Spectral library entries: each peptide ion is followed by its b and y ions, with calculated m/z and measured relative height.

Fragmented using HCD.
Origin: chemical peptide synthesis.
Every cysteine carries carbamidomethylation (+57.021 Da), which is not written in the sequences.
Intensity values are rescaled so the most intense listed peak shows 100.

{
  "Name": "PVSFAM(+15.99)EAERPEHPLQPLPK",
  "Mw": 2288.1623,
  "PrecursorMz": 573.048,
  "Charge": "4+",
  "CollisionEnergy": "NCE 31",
  "Mz": [147.113,197.128,244.166,284.160,357.250,396.753,431.229,454.302,465.282,499.898,502.266,504.616,532.249,569.943,578.330,582.361,596.642,612.630,620.321,644.981,649.301,656.380,669.344,680.814,682.675,695.445,698.354,720.902,731.377,749.343,756.420,792.498,854.412,894.459,918.441,929.978,1003.512,1360.620],
  "I": [12.1,49.8,78.4,13.2,2.0,59.2,2.7,19.7,2.8,8.4,4.8,3.4,2.4,4.5,2.3,6.9,5.6,31.2,27.3,2.3,4.3,8.6,25.6,10.7,2.7,8.0,100.0,7.3,22.7,24.9,12.0,23.9,4.1,14.1,8.7,20.3,3.5,1.8],
  "annotation": ["y1","b2","y2","b3","y3","y7²⁺","b4","y4","y8²⁺","b13³⁺","b5","y13³⁺","b14³⁺","b15³⁺","y10²⁺","y5","y15³⁺","b16³⁺","y16³⁺","b17³⁺","b6","y11²⁺","y17³⁺","b12²⁺","b18³⁺","y6","y18³⁺","y12²⁺","y19³⁺","b13²⁺","y13²⁺","y7","b15²⁺","y15²⁺","b16²⁺","y16²⁺","y17²⁺","b12"]
}

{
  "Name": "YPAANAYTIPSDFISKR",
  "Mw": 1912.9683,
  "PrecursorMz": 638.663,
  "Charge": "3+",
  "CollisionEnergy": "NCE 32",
  "Mz": [175.119,252.169,261.123,303.214,325.703,332.160,383.216,390.246,403.198,426.732,475.259,503.330,517.241,531.801,588.278,650.398,663.856,699.375,751.341,756.396,765.425,791.915,827.433,852.457,870.436,875.960,949.510,965.473,1062.594,1163.642,1264.584,1326.705],
  "I": [11.1,0.6,6.5,2.0,4.0,4.0,2.2,12.0,2.8,1.8,85.5,9.6,4.7,3.0,23.2,20.9,1.3,0.8,8.1,1.5,14.2,1.9,2.3,24.8,0.3,1.7,100.0,3.4,3.9,4.0,0.7,1.4],
  "annotation": ["y1","y4²⁺","b2","y2","y5²⁺","b3","y6²⁺","y3","b4","y7²⁺","y8²⁺","y4","b5","y9²⁺","b6","y5","y11²⁺","y12²⁺","b7","y13²⁺","y6","y14²⁺","y15²⁺","y7","b16²⁺","y16²⁺","y8","b9","y9","y10","b12","y11"]
}

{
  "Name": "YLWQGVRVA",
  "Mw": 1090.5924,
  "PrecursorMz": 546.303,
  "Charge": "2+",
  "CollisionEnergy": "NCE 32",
  "Mz": [189.123,277.155,315.190,345.224,408.230,444.293,452.245,463.234,464.772,501.314,591.293,629.373,648.314,747.382,815.452,903.484,928.536],
  "I": [1.2,19.2,0.6,8.8,8.8,4.8,1.6,3.7,0.5,70.2,1.3,63.4,0.6,0.3,100.0,1.5,10.1],
  "annotation": ["y2","b2","y6²⁺","y3","y7²⁺","y4","b7²⁺","b3","y8²⁺","y5","b4","y6","b5","b6","y7","b7","y8"]
}

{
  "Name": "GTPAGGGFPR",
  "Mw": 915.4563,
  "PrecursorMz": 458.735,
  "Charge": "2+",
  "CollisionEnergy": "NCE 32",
  "Mz": [159.076,175.119,256.129,272.172,327.166,331.174,379.701,384.188,419.240,430.225,476.262,533.283,590.305,661.342,742.352,758.394],
  "I": [5.7,2.4,1.0,3.8,0.9,0.5,71.4,0.3,1.2,0.3,3.8,11.3,100.0,82.5,0.4,30.8],
  "annotation": ["b2","y1","b3","y2","b4","y7²⁺","y8²⁺","b5","y3","y9²⁺","y4","y5","y6","y7","b9","y8"]
}

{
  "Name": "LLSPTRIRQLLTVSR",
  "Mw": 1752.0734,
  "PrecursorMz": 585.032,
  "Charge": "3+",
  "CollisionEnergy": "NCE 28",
  "Mz": [175.119,227.175,314.207,462.267,469.301,533.330,543.343,646.414,688.435,696.938,720.444,746.472,763.960,789.988,816.494],
  "I": [100.0,94.1,16.5,15.0,81.3,26.1,21.7,9.0,19.0,13.7,34.4,41.5,74.7,89.3,33.3],
  "annotation": ["y1","b2","b3","y4","b8²⁺","b9²⁺","y9²⁺","b11²⁺","y6","b12²⁺","y12²⁺","b13²⁺","y13²⁺","b14²⁺","y7"]
}

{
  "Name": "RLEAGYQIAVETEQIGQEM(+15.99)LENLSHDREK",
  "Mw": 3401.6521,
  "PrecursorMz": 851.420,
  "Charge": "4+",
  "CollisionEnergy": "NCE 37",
  "Mz": [147.113,270.192,345.682,399.235,409.711,432.257,466.253,470.272,501.772,527.294,547.283,551.306,564.276,666.351,684.342,690.357,694.335,730.873,758.857,771.374,818.416,822.886,851.397,884.458,907.939,931.500,971.968,998.501,1002.537,1036.489,1087.013,1101.605,1127.544,1151.534,1201.069,1230.648,1236.587,1240.628,1387.663,1460.738,1516.706,1701.786,1814.870],
  "I": [2.6,1.6,8.9,5.3,20.0,17.7,17.1,4.4,8.8,41.2,11.4,1.9,1.6,2.7,12.4,35.4,3.5,1.2,3.2,22.7,100.0,2.3,19.6,7.4,7.1,25.1,3.0,15.8,33.8,2.9,6.7,11.0,10.7,3.5,1.9,6.0,1.4,6.0,2.3,1.7,1.8,3.5,1.5],
  "annotation": ["y1","b2","b6²⁺","b3","b7²⁺","y3","b8²⁺","b4","b9²⁺","b5","y4","b10²⁺","y9²⁺","b12²⁺","y5","b6","y11²⁺","b13²⁺","y12²⁺","y6","b7","y13²⁺","y14²⁺","y7","y15²⁺","b8","y16²⁺","y8","b9","y17²⁺","y18²⁺","b10","y9","y19²⁺","y20²⁺","b11","y21²⁺","y10","y11","b13","y12","y14","y15"]
}

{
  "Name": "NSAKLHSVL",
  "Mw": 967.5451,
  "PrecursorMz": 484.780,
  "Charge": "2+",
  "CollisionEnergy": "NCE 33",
  "Mz": [132.102,202.082,231.170,273.119,318.202,326.182,348.724,369.698,384.242,401.214,419.233,427.758,455.261,514.298,568.345,651.357,696.440,738.389,767.477,837.458,854.509],
  "I": [28.6,52.2,24.4,17.8,2.7,40.1,6.1,100.0,5.9,13.8,27.6,27.3,28.4,12.8,15.8,25.0,22.4,31.5,36.5,6.4,17.2],
  "annotation": ["y1","b2","y2","b3","y3","b6²⁺","y6²⁺","b7²⁺","y7²⁺","b4","b8²⁺","y8²⁺","y4","b5","y5","b6","y6","b7","y7","b8","y8"]
}

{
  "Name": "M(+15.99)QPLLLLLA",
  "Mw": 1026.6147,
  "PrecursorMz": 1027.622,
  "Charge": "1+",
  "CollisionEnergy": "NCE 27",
  "Mz": [276.101,486.238,599.322,712.406,752.528,825.490,938.574],
  "I": [40.6,40.6,74.3,100.0,26.2,94.8,66.1],
  "annotation": ["b2","b4","b5","b6","y7","b7","b8"]
}

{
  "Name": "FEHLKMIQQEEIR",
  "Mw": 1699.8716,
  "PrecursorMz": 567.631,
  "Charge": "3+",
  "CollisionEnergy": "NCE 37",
  "Mz": [175.119,277.118,288.203,414.177,417.246,527.261,546.288,644.358,655.356,674.347,786.397,802.405,899.481,915.489,1046.530,1174.625,1287.709],
  "I": [100.0,9.2,91.6,51.3,35.7,25.4,55.7,6.7,15.9,61.8,30.6,50.6,12.3,36.9,30.7,28.6,9.4],
  "annotation": ["y1","b2","y2","b3","y3","b4","y4","y10²⁺","b5","y5","b6","y6","b7","y7","y8","y9","y10"]
}

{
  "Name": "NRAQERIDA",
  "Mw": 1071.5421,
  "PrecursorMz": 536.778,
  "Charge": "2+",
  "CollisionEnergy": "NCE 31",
  "Mz": [205.082,271.151,342.188,378.199,434.741,470.247,474.267,479.757,492.254,599.290,603.310,731.368,802.405],
  "I": [11.4,10.2,3.1,24.5,18.2,44.2,10.6,2.9,100.0,13.1,8.3,12.0,32.2],
  "annotation": ["y2","b2","b3","b6²⁺","b7²⁺","b4","y4","y8²⁺","b8²⁺","b5","y5","y6","y7"]
}

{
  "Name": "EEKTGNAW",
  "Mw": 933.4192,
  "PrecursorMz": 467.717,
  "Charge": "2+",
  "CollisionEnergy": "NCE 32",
  "Mz": [205.097,259.092,276.134,387.187,545.257,659.299,676.341,730.337,805.384],
  "I": [100.0,3.5,23.7,3.1,3.5,10.3,18.1,8.4,3.5],
  "annotation": ["y1","b2","y2","b3","b5","b6","y6","b7","y7"]
}

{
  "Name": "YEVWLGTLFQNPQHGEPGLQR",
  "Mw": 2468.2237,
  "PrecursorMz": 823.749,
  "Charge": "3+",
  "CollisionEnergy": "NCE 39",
  "Mz": [175.119,293.113,303.178,392.182,416.262,447.233,473.283,559.789,570.336,578.261,616.810,691.345,699.378,748.366,754.374,756.400,889.950,893.459,1021.517,1118.570,1232.613,1360.672,1507.740],
  "I": [21.8,100.0,5.0,19.1,1.6,8.2,2.5,8.3,58.6,6.3,2.5,2.4,3.7,1.6,2.5,30.8,3.5,21.5,3.6,41.6,12.4,4.6,4.7],
  "annotation": ["y1","b2","y2","b3","y3","y8²⁺","y4","y10²⁺","y5","b4","y11²⁺","b5","y6","b6","y13²⁺","y7","y16²⁺","y8","y9","y10","y11","y12","y13"]
}

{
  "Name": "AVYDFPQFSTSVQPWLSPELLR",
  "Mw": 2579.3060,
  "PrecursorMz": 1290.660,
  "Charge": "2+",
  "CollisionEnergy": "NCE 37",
  "Mz": [171.113,175.119,288.203,334.176,401.287,449.203,530.330,596.271,627.382,693.324,714.414,821.383,827.499,968.451,1013.578,1110.631,1238.689,1337.758,1424.790,1525.837,1612.869,1759.938,1887.996,1985.049],
  "I": [54.0,42.0,10.2,8.8,34.7,33.9,2.5,7.4,58.3,2.8,61.4,3.5,17.6,2.2,6.8,100.0,31.0,14.3,18.4,14.0,24.9,10.7,2.0,10.0],
  "annotation": ["b2","y1","y2","b3","y3","b4","y4","b5","y5","b6","y6","b7","y7","b8","y8","y9","y10","y11","y12","y13","y14","y15","y16","y17"]
}